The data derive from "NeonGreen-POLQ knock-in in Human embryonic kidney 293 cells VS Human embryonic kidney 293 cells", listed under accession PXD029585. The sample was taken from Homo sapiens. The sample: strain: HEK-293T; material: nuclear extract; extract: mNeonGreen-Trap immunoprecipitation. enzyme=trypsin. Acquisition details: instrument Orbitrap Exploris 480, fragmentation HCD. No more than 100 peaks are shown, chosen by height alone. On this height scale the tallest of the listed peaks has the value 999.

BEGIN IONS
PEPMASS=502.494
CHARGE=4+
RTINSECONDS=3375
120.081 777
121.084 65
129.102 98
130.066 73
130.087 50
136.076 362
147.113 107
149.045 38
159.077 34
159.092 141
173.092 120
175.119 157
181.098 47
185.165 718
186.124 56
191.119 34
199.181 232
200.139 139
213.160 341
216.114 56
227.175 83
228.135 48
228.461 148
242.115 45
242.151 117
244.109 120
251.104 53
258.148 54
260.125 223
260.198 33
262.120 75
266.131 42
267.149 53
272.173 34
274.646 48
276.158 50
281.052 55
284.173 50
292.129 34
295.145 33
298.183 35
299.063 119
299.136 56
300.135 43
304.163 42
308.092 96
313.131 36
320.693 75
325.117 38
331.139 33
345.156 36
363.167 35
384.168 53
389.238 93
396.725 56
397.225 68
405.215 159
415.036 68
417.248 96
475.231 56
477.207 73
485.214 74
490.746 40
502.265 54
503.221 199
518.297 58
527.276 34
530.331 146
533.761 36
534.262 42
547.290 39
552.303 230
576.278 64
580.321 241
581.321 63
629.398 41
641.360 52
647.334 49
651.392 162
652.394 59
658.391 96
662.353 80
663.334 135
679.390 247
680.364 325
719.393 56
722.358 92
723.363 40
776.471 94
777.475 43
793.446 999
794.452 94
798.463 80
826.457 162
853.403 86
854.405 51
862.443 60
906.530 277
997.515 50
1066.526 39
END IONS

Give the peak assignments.
120.08 (F immonium) | 121.08 (F immonium iso1) | 129.10 (y1-H2O) | 130.09 (y1-NH3) | 136.08 (Y immonium) | 147.11 (y1) | 267.15 (y2-NH3) | 284.17 (y2) | 345.16 (b3-H2O) | 363.17 (b3) | 477.21 (b4) | 533.76 (y9++) | 534.26 (y9++ iso1) | 576.28 (b5) | 722.36 (y6) | 723.36 (y6 iso1) | 853.40 (y7) | 854.41 (y7 iso1) | 1066.53 (y9)

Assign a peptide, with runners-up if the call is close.
YAQNVAFFNVMTEAHHK
How sure: 0.99
Further peaks fit a co-eluting peptide: VLIQYLEK (2+, m/z 503.30): 213.16 (b2) | 276.16 (y2) | 389.24 (y3) | 552.30 (y4) | 680.36 (y5) | 793.45 (y6) | 906.53 (y7)